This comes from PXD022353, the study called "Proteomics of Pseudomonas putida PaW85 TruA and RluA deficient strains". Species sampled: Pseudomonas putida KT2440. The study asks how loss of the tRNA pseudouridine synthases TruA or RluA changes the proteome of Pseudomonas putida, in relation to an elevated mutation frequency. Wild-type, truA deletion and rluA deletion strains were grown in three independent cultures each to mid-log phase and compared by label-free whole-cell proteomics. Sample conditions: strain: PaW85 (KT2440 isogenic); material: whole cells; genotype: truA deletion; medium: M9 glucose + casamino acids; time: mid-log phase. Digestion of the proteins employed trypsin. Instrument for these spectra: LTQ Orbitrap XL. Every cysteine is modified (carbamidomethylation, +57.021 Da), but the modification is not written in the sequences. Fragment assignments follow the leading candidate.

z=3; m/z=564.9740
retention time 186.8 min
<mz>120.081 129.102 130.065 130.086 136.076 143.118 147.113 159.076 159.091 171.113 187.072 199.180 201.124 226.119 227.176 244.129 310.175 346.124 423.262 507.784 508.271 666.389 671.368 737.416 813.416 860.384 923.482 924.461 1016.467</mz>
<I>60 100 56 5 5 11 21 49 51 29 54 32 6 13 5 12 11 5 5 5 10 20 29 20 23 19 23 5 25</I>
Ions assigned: 129.102 [y1-H2O+], 130.086 [y1-NH3+], 136.076 [immonium Y], 147.113 [y1+], 199.180 [a2+], 226.119 [internal AAT-H2O], 227.176 [b2+], 244.129 [internal AAT], 310.175 [y2+], 346.124 [internal TDE], 423.262 [y3+], 666.389 [y6+], 671.368 [b6+], 737.416 [y7+], 923.482 [y9+]
Likeliest peptide: ILTDEVVGEAATALYK
Match confidence: 99%
Modified residues: none
Chemical formula: C76H125N17O26
Calculated monoisotopic mass: 1691.8982 Da
Error: +1.2 ppm
Backbone bonds with an ion: 8 of 15
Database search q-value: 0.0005
Source protein: Methionine synthase (metH, Q88KB5)
Location: 967-982
Protein's organism: Pseudomonas putida
Precursor neutral mass: 1691.900 Da
Stretches of unproven order: T3-V6, G8-E9, A11-A13